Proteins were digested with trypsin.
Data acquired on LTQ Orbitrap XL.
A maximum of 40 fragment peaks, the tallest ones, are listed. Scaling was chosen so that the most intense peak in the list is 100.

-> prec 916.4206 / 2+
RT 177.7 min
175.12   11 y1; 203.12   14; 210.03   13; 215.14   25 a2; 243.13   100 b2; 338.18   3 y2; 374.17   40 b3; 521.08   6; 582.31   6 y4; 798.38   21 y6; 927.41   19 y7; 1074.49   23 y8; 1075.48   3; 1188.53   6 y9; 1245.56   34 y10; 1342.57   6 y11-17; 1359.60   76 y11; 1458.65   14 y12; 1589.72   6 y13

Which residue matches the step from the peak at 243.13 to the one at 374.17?
For a gap of 131.04, the match is methionine (M), with residue mass 131.04.

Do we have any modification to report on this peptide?
No, there is none to report.

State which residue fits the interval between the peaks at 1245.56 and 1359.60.
Gap 114.04: asparagine (N), residue mass 114.04.

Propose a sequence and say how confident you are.
IEMVNGNFESEMLYR
Reliability: 99%

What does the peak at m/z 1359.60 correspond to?
m/z 1359.60, ion y11, the last 11 residues (NGNFESEMLYR), charge 1+.

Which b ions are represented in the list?
b2 and b3.

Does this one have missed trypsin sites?
Missed sites: 0.